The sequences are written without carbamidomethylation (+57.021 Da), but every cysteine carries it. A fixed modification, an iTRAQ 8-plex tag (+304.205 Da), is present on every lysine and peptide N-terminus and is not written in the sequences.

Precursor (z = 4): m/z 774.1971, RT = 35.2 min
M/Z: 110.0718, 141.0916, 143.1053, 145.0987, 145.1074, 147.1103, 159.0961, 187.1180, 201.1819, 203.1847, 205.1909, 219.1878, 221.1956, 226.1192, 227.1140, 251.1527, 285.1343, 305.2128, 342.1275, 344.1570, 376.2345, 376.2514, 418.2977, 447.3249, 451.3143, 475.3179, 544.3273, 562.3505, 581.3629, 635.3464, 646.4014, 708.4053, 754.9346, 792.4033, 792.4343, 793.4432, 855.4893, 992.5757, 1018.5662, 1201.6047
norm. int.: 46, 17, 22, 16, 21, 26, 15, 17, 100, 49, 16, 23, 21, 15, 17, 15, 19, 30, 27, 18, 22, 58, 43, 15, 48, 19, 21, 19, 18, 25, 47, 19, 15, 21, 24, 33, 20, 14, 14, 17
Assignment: AVCVLKGDGPVQGVIHFEQK (probable, 90%)
Modified residues: only the fixed ones
Molecular formula: C118[13C]21H229N36[15N]3O37S
Monoisotopic mass: 3092.7573 Da
Mass error: +0.6 ppm
Matched intensity: 33%
Bond coverage: 7 of 19
Neutral mass: 3092.759 Da
Order not shown by the fragments: V4-G9, P10-H16, E18-Q19
Peak labels:
y1: 451.3143
y3: 708.4053
y4: 855.4893
y11 2+: 793.4432
b1: 376.2514
b2: 475.3179
b3: 635.3464
b9 2+: 754.9346
y2-NH3: 562.3505
a2: 447.3249
immonium H: 110.0718
tag ion: 305.2128

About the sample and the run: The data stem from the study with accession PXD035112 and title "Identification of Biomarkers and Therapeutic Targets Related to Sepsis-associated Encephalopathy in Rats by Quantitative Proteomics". Sample source (organism): Rattus norvegicus. Recorded for this sample: strain: Sprague-Dawley; material: whole brain tissue; time: 24 h after surgery; mixed groups: cecal ligation and puncture sepsis and sham surgery. The proteins had been digested by trypsin. Run on TripleTOF 5600.